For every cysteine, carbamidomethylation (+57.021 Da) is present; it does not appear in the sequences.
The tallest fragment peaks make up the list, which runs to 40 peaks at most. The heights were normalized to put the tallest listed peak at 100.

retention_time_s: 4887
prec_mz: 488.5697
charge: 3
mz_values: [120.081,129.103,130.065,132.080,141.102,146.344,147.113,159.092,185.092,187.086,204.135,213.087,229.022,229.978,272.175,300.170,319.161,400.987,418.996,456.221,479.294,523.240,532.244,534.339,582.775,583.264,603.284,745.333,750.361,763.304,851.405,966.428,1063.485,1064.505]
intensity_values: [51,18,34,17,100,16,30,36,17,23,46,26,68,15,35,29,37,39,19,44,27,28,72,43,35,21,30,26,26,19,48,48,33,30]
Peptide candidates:
- IWTPDTFFHN(+0.98)GK 0.99
Mods: deamidation on N10
Mass error: -0.6 ppm
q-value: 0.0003
Precursor neutral mass: 1462.687 Da
Ions assigned:
ion	m/z
y9(2+)	532.244
immonium F	120.081
y7	851.405
y8	966.428
y2	204.135
y4	456.221
y3	319.161
immonium W	159.092
a2	272.175
y10(2+)	582.775
y9	1063.485
y5	603.284
y1	147.113
b2	300.170
y9-18(2+)	523.240
int(PDTFFH)	745.333
y6	750.361
int(PD)	213.087
y1-18	129.103
int(PD-28)	185.092

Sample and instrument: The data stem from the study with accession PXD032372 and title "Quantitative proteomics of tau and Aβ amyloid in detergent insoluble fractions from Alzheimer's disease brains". The sample material stems from Homo sapiens. Experimental condition: material: frontal cortex; clinical group: Alzheimer's disease. Digested with trypsin. Precursors were fragmented using HCD; instrument: Orbitrap Eclipse.